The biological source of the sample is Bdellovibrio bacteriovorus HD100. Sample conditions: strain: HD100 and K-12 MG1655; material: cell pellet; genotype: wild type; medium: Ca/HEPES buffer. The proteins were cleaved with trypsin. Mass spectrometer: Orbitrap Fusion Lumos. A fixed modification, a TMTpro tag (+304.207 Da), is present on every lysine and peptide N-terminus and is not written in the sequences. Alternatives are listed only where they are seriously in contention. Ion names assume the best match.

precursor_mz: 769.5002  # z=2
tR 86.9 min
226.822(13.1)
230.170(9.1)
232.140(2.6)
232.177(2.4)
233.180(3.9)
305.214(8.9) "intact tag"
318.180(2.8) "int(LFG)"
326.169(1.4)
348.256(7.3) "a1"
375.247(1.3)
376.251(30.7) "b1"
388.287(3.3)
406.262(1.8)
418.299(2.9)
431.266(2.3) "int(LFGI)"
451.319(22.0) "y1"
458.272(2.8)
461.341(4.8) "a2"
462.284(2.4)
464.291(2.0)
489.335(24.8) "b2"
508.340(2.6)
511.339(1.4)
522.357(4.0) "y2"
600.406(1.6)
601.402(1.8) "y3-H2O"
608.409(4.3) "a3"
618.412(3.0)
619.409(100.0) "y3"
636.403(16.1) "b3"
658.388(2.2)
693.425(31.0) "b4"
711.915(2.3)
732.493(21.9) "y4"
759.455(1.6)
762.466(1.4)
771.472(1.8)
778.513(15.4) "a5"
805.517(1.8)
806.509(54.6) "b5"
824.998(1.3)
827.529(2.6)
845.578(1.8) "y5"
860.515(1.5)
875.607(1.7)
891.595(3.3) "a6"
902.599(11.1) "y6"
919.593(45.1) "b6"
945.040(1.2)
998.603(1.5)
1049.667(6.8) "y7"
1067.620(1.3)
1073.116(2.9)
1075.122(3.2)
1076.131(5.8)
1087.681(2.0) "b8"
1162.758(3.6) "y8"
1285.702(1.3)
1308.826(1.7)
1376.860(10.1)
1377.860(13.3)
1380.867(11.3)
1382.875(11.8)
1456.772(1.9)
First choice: ALFGIIPAK (prob. 99%)
Mods: only the fixed ones
Formula: C62[13C]14H126N12[15N]4O16
Mass error: -2.0 ppm
Intensity explained: 75%
Backbone bonds with an ion: 8 of 8
Observed mass: 1536.986 Da